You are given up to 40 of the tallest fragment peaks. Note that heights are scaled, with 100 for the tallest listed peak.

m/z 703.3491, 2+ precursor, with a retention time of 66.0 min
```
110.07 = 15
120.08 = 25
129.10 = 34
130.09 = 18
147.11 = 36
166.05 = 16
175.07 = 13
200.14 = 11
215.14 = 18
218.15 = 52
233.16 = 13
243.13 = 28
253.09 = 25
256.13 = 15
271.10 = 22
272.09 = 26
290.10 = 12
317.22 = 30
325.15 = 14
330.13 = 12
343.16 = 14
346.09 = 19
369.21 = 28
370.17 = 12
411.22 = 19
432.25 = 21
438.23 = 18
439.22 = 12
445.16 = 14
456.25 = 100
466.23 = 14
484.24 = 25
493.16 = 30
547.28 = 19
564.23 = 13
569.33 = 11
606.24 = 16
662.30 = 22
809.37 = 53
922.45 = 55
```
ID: none found

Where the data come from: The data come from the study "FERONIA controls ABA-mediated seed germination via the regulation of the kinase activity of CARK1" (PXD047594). Taxon: Arabidopsis thaliana. IP pull-down proteins on beads denatured in GdmCl, filter-aided trypsin digestion (10 kDa), C18 stage-tip desalting; nanoLC C18 90 min gradient on Q Exactive HF-X, positive DDA top-20 HCD. Sample details: material: immunoprecipitated protein; extract: immunoprecipitation, tryptic digest. Proteolytic enzyme: trypsin. For these spectra the fragmentation method was HCD.